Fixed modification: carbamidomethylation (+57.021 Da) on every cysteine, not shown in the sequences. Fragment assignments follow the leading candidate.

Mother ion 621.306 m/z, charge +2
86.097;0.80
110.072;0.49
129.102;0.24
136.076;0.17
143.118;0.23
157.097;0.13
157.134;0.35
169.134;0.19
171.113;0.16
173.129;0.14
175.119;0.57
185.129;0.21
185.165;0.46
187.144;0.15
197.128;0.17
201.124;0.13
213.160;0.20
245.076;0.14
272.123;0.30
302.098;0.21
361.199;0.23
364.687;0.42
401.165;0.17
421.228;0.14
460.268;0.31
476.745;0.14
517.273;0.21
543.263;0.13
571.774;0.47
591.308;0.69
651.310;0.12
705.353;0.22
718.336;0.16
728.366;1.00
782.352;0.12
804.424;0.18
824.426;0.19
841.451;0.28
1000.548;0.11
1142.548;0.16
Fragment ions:
mz,ion
86.10,imm L/I
110.07,imm H
129.10,a_2
157.10,b_2
175.12,y_1
245.08,internal DE
272.12,b_3
302.10,internal GDE
361.20,y_2
364.69,y_5++
401.17,b_4
421.23,y_6++
460.27,y_3
476.75,y_7-H2O++
543.26,y_8++
571.77,y_9++
591.31,y_4
651.31,b_6
728.37,y_5
782.35,b_7
824.43,y_6-NH3
841.45,y_6
1142.55,y_9
Possible sequences: {"VGDELHMVWR": "secure, 99%"}
PTMs: none | Calculated monoisotopic mass: 1240.6023 Da | Matched intensity: 68% | Protein match: PLL-like beta propeller domain-containing protein (FRAAL2217, Q0RNM0) | Taxon: Frankia alni

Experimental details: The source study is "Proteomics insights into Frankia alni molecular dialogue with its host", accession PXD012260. Species sampled: Frankia alni ACN14a. Sample details: strain: ACN14a. Digestion enzyme: trypsin. For these measurements the instrument was Q Exactive.